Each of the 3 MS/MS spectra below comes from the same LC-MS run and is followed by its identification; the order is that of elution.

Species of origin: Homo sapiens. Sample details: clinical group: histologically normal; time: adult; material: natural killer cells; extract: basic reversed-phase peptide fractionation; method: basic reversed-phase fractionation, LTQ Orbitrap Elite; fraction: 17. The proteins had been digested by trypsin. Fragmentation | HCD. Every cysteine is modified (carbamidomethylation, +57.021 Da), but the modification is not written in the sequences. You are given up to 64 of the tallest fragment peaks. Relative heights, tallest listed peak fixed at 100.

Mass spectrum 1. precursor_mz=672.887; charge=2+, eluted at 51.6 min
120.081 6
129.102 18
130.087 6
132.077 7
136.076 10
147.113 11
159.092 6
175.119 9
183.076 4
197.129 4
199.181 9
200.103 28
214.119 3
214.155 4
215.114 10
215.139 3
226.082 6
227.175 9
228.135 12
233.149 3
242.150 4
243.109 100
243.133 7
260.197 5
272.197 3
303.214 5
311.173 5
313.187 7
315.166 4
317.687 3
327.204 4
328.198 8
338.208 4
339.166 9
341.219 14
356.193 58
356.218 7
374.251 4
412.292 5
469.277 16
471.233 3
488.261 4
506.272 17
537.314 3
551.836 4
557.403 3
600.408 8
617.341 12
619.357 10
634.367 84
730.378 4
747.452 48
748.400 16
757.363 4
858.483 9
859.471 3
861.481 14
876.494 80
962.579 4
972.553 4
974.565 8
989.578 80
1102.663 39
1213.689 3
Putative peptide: (+43.01)-AQLLELPYARK, 99%
Peak assignments:
m/z 147.113: y1+
m/z 303.214: y2+
m/z 374.251: y3+
m/z 537.314: y4+
m/z 634.367: y5+
m/z 317.687: y5++
m/z 747.452: y6+
m/z 876.494: y7+
m/z 989.578: y8+
m/z 1102.663: y9+
m/z 551.836: y9++
m/z 243.109: b2+
m/z 356.193: b3+
m/z 469.277: b4+
m/z 129.102: y1-H2O+
m/z 130.087: y1-NH3+
m/z 617.341: y5-NH3+
m/z 858.483: y7-H2O+
m/z 859.471: y7-NH3+
m/z 972.553: y8-NH3+
m/z 1213.689: y10-NH3+
m/z 226.082: b2-NH3+
m/z 339.166: b3-NH3+
m/z 215.114: a2+
m/z 328.198: a3+
m/z 199.181: internal-LL-CO
m/z 214.155: internal-QL-CO
m/z 215.139: internal-LE-CO
m/z 227.175: internal-LL
m/z 242.150: internal-QL
m/z 243.133: internal-LE
m/z 338.208: internal-LLE-H2O
m/z 356.218: internal-LLE
m/z 488.261: internal-PYAR
m/z 136.076: Y immonium

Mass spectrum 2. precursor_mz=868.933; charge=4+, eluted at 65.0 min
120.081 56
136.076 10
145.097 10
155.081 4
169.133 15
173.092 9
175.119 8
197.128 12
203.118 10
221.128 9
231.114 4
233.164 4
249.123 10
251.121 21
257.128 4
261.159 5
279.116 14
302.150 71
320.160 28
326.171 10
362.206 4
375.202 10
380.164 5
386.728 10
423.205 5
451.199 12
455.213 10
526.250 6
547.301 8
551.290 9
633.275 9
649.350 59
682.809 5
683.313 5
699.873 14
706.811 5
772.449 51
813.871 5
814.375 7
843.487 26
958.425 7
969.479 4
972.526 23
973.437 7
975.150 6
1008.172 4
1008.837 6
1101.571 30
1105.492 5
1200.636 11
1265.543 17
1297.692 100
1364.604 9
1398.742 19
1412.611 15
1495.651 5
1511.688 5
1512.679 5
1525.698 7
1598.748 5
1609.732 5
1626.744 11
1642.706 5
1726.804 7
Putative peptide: ATFMVGSYGPRPEEYEFLTPVEEAPKGMLAR, 90%
Peak assignments:
m/z 175.119: y1+
m/z 547.301: y5+
m/z 772.449: y7+
m/z 386.728: y7++
m/z 843.487: y8+
m/z 972.526: y9+
m/z 1101.571: y10+
m/z 551.290: y10++
m/z 1200.636: y11+
m/z 1297.692: y12+
m/z 649.350: y12++
m/z 1398.742: y13+
m/z 699.873: y13++
m/z 975.150: y26+++
m/z 1008.172: y27+++
m/z 173.092: b2+
m/z 320.160: b3+
m/z 451.199: b4+
m/z 155.081: b2-H2O+
m/z 302.150: b3-H2O+
m/z 145.097: a2+
m/z 423.205: a4+
m/z 169.133: internal-PV-CO
m/z 197.128: internal-PV
m/z 221.128: internal-TF-CO
m/z 231.114: internal-MV
m/z 233.164: internal-FL-CO
m/z 249.123: internal-TF
m/z 251.121: internal-FM-CO
m/z 261.159: internal-FL
m/z 279.116: internal-FM
m/z 326.171: internal-PVE
m/z 362.206: internal-FLT
m/z 380.164: internal-TFM
m/z 455.213: internal-PVEE
m/z 526.250: internal-PVEEA
m/z 120.081: F immonium
m/z 136.076: Y immonium

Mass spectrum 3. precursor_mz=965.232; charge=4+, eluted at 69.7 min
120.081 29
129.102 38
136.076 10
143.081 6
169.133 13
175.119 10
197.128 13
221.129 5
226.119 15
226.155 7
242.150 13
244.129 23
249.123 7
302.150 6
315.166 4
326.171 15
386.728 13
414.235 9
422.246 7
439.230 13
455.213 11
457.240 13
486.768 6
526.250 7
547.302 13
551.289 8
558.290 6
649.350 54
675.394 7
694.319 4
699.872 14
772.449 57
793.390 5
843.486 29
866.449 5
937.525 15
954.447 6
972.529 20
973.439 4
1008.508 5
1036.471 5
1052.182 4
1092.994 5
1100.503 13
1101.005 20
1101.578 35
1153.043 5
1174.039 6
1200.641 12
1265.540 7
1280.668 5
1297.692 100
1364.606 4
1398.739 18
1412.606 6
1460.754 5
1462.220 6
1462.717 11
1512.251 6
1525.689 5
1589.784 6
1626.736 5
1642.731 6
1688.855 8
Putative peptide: (+43.01)-VDKATFMVGSYGPRPEEYEFLTPVEEAPKGMLAR, 99%
Peak assignments:
m/z 175.119: y1+
m/z 547.302: y5+
m/z 675.394: y6+
m/z 772.449: y7+
m/z 386.728: y7++
m/z 843.486: y8+
m/z 422.246: y8++
m/z 972.529: y9+
m/z 486.768: y9++
m/z 1101.578: y10+
m/z 551.289: y10++
m/z 1200.641: y11+
m/z 1297.692: y12+
m/z 649.350: y12++
m/z 1398.739: y13+
m/z 699.872: y13++
m/z 1462.220: y26++
m/z 143.081: b1+
m/z 457.240: b4+
m/z 558.290: b5+
m/z 954.447: b17++
m/z 1100.503: b19++
m/z 1174.039: b20++
m/z 1280.668: y12-NH3+
m/z 439.230: b4-H2O+
m/z 169.133: internal-PV-CO
m/z 197.128: internal-PV
m/z 221.129: internal-TF-CO
m/z 226.155: internal-PK
m/z 244.129: internal-DK
m/z 249.123: internal-TF
m/z 315.166: internal-DKA
m/z 326.171: internal-PVE
m/z 455.213: internal-PVEE
m/z 526.250: internal-PVEEA
m/z 120.081: F immonium
m/z 136.076: Y immonium
m/z 1101.005: b19++ isotope
m/z 1462.717: y26++ isotope